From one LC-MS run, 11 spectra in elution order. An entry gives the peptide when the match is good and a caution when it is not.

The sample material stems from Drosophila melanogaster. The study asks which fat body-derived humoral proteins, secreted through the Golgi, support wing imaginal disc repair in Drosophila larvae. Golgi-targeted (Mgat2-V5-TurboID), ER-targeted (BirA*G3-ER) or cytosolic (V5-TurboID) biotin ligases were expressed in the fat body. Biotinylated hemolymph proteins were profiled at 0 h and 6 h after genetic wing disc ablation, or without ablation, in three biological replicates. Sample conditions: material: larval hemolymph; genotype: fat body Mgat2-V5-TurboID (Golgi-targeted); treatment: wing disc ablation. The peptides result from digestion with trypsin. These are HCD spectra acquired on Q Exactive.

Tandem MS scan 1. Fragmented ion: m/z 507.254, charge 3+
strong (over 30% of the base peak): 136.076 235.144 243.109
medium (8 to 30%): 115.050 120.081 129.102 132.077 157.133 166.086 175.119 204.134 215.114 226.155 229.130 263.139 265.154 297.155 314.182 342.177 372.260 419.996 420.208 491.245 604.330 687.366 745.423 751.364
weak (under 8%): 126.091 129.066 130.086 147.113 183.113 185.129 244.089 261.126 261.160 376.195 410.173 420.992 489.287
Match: LAGDATEDPEFPKK picked at isotope +2 (prob. 60%)
Explained peaks:
120.081: immonium F
129.102: y1-H2O
130.086: y1-NH3
147.113: y1
157.133: a2
185.129: b2
372.260: y3
745.423: y6

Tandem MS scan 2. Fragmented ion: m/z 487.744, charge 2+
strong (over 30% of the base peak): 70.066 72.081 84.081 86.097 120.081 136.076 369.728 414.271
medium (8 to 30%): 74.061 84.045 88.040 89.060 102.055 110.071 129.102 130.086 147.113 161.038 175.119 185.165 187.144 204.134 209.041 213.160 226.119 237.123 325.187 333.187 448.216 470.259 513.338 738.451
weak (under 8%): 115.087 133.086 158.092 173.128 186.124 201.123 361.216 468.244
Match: SC[+45.9877]PQVPGLK (prob. 70%)
Explained peaks:
70.066: immonium P
72.081: immonium V
84.045: immonium Q-NH3
84.081: immonium K-NH3
86.097: immonium L/I
129.102: y1-H2O
130.086: y1-NH3
147.113: y1
209.041: a2
226.119: int(PQ)
325.187: int(PQV)
361.216: y7-NH3++
369.728: y7++
414.271: y4
513.338: y5
738.451: y7

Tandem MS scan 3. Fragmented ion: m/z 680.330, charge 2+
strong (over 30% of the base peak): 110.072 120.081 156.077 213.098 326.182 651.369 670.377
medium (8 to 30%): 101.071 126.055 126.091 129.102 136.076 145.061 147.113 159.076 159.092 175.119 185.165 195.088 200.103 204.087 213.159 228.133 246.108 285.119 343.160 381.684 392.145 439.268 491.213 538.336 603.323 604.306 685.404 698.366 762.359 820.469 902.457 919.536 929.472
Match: SGTGQDEFVIIGH (prob. 99%)
Explained peaks:
101.071: immonium Q
110.072: immonium H
120.081: immonium F
145.061: b2
156.077: y1
159.076: int(GT)
185.165: int(VI-CO)
195.088: y2-H2O
213.098: y2
213.159: int(VI)
246.108: b3
285.119: b4-H2O
326.182: y3
392.145: int(DEF)
439.268: y4
491.213: int(DEFV)
538.336: y5
685.404: y6
929.472: y8

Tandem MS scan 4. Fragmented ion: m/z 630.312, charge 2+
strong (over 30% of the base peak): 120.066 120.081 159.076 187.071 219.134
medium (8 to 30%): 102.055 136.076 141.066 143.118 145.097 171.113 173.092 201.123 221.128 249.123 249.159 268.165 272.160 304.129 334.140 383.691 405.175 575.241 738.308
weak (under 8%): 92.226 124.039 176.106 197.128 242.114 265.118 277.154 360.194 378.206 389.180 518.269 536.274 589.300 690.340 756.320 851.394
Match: GEFTGTYITAVT (prob. 90%)
Explained peaks:
102.055: y1-H2O
120.066: y1
120.081: immonium F
136.076: immonium Y
143.118: int(AV-CO)
145.097: int(TA-CO)
159.076: a2
171.113: int(AV)
173.092: int(TA)
187.071: b2
201.123: y2-H2O
219.134: y2
221.128: int(FT-CO)
249.123: int(FT)
249.159: int(YI-CO)
265.118: int(TY)
272.160: y3-H2O
277.154: int(YI)
334.140: b3
360.194: int(TYI-H2O)
378.206: int(TYI)
575.241: b6-H2O
738.308: b7-H2O
756.320: b7
851.394: b8-H2O

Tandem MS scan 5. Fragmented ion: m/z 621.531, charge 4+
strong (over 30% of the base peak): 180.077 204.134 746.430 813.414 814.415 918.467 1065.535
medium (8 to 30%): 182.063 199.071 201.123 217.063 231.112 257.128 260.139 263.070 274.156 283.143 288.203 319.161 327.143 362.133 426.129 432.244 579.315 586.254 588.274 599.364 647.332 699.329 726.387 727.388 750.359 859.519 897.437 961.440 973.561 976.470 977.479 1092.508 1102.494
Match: unidentified

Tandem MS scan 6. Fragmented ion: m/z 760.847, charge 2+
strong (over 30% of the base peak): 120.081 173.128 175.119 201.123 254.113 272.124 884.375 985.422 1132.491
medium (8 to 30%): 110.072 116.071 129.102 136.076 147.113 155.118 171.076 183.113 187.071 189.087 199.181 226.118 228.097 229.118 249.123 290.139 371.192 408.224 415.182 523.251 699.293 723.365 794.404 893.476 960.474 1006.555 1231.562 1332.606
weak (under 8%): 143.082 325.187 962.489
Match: STTVFTGQC[+45.9877]FIDR (prob. 90%)
Explained peaks:
120.081: immonium F
171.076: b2-H2O
173.128: int(TV-CO)
175.119: y1
183.113: int(TV-H2O)
189.087: b2
201.123: int(TV)
229.118: int(ID)
249.123: int(FT)
272.124: b3-H2O
371.192: b4-H2O
699.293: y5
884.375: y7
985.422: y8
1132.491: y9
1332.606: y11

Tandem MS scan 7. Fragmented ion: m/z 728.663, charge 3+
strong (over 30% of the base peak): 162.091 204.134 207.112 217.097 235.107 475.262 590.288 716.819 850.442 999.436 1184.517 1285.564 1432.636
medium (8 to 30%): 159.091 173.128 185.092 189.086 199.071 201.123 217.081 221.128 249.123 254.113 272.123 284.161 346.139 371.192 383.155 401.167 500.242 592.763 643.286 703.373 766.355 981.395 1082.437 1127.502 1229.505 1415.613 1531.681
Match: FSESTTVFTGQC[+45.9877]FIDRN[+0.9840]GK (prob. 90%)
Explained peaks:
173.128: int(TV-CO)
189.086: int(ST)
199.071: int(SE-H2O)
201.123: int(TV)
204.134: y2
207.112: a2
217.081: int(SE)
217.097: b2-H2O
221.128: int(FT-CO)
235.107: b2
249.123: int(FT)
346.139: b3-H2O
475.262: y4
590.288: y5
592.763: y10++
643.286: y11++
703.373: y6
716.819: y12++
766.355: y13++
850.442: y7
999.436: y8
1127.502: y9
1184.517: y10
1285.564: y11
1415.613: y12-NH3
1432.636: y12

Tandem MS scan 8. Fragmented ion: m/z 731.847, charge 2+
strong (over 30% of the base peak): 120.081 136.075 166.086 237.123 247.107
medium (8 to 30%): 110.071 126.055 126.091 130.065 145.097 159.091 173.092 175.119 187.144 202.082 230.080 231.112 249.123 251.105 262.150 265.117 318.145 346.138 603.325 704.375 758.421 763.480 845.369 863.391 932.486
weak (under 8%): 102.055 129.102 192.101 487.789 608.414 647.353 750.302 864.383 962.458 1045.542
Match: EFSANSNLVYTAF (prob. 85%)
Explained peaks:
102.055: a1
120.081: immonium F
136.075: immonium Y
145.097: int(TA-CO)
166.086: y1
173.092: int(TA)
202.082: int(NS)
237.123: y2
247.107: int(YT-H2O)
249.123: a2
265.117: int(YT)
346.138: b3-H2O
750.302: b7
845.369: b8-H2O
863.391: b8
962.458: b9

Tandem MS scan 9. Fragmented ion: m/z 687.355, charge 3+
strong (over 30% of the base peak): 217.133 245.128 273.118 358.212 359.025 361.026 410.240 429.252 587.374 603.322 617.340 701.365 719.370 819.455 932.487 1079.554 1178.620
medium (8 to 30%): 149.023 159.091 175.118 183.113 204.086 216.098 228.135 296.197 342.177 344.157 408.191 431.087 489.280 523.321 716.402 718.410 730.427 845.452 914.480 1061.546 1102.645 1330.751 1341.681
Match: KNFVQIDSFVYPFIAGTN (prob. 90%)
Explained peaks:
216.098: y2-H2O
273.118: y3-H2O
344.157: y4-H2O
358.212: int(PFI)
408.191: int(YPF)
429.252: int(PFIA)
489.280: b4
617.340: b5
701.365: y7-H2O
719.370: y7
730.427: b6
845.452: b7
914.480: b8-H2O
932.487: b8
1061.546: b9-H2O
1079.554: b9
1178.620: b10
1341.681: b11

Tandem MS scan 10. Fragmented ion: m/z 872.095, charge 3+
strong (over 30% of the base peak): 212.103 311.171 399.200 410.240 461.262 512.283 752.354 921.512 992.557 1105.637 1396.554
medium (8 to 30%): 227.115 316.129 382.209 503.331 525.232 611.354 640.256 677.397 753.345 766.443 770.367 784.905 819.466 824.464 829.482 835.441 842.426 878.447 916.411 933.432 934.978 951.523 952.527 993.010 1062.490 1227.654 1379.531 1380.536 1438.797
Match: EEGNLNLYEC[+45.9877]GGALIAPNVVLTAAH (prob. 90%)
Explained peaks:
212.103: int(PN)
227.115: y2
311.171: int(PNV)
382.209: int(APNV)
399.200: y4
410.240: int(PNVV)
461.262: y9++
512.283: y5
525.232: b5-H2O
611.354: y6
640.256: b6-NH3
752.354: b7-H2O
753.345: b7-NH3
770.367: b7
824.464: y8
916.411: b8-NH3
921.512: y9
933.432: b8
992.557: y10
1105.637: y11
1379.531: b13-NH3
1380.536: b13-NH3 isotope
1396.554: b13

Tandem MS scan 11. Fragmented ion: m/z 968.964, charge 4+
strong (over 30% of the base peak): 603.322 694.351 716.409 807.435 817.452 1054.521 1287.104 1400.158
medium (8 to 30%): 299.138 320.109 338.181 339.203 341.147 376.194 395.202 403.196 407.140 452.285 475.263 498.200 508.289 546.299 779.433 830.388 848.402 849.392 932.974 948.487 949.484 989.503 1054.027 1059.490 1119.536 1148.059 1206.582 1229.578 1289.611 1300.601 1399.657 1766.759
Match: LSHGLGEIPQFSWFHQIEMGYDPQLIYYNGIGY (prob. 90%)
Explained peaks:
338.181: b3
339.203: int(IPQ)
341.147: int(DPQ)
395.202: b4
452.285: int(PQLI)
498.200: int(YYNG)
508.289: b5
694.351: b7
807.435: b8
849.392: y7
932.974: b16++
989.503: b17++
1054.027: b18++
1054.521: b18++ isotope
1119.536: b19++
1148.059: b20++
1229.578: b21++
1287.104: b22++
1399.657: b24++
1400.158: b24++ isotope